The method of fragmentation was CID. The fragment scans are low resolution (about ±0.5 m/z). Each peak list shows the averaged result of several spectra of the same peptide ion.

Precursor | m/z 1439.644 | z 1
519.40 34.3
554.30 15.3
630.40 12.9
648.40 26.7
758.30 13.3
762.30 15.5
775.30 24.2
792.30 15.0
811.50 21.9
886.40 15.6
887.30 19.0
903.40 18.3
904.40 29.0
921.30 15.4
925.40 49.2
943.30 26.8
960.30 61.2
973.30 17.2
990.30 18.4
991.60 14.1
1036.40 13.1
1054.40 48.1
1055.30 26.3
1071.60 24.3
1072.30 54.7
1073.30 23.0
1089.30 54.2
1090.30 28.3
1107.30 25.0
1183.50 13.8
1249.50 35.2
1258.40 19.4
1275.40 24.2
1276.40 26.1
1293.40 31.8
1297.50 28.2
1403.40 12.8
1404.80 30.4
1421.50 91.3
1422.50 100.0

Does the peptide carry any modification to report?
No modification to report.

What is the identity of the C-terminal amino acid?
Lysine (K).

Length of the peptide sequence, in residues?
The peptide has 12 residues.

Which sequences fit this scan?
#1 AANEENYESVWK - 99%

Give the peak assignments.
[(519.40, "y4"), (648.40, "y5"), (792.30, "b7"), (811.50, "y6"), (903.40, "b8-H2O"), (921.30, "b8"), (925.40, "y7"), (990.30, "b9-H2O"), (1036.40, "y8-H2O"), (1054.40, "y8"), (1055.30, "y8 isotope"), (1089.30, "b10-H2O"), (1090.30, "b10-H2O isotope"), (1107.30, "b10"), (1183.50, "y9"), (1275.40, "b11-H2O"), (1293.40, "b11"), (1297.50, "y10"), (1421.50, "parent-H2O"), (1422.50, "parent-NH3")]

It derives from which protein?
Vitellogenin-1 (VTG1, P87498), residues 343 to 354.

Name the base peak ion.
That's parent-NH3 at m/z 1422.50, in other words the whole peptide after loss of ammonia.

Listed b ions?
b7, b8, b10 and b11.